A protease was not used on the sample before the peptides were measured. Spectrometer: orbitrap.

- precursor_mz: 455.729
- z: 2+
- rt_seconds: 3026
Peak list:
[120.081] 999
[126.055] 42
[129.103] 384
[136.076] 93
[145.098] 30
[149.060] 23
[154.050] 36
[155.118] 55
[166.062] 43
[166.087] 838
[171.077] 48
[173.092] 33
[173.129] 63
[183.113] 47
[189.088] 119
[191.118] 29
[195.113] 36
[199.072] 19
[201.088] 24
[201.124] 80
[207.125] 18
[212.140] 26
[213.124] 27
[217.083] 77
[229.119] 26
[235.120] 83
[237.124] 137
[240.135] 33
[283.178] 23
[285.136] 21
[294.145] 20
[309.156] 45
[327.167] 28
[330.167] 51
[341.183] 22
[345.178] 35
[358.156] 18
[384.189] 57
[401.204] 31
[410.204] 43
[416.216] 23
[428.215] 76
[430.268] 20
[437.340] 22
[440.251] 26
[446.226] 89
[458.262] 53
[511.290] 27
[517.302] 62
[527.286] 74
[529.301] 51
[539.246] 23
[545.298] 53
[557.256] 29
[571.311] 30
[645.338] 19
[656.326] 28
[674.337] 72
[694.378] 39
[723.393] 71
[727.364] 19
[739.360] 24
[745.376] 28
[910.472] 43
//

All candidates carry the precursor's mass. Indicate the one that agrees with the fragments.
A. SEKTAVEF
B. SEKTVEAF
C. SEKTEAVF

Result: B, SEKTVEAF.

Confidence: 0.99
Peak identities:
120.081  imm F
166.087  y1
237.124  y2
189.088  a2
446.226  b4
201.124  int TV
217.083  b2
428.215  b4-H2O
527.286  b5-H2O
674.337  b6
173.129  int TV-CO
517.302  a5
545.298  b5
458.262  int EKTV
330.167  int TVE
183.113  int TV-H2O
694.378  y6
345.178  b3
173.092  int EA-CO
401.204  int TVEA
745.376  b7
656.326  b6-H2O
327.167  b3-H2O
229.119  int VE
201.088  int EA
199.072  b2-H2O
727.364  b7-H2O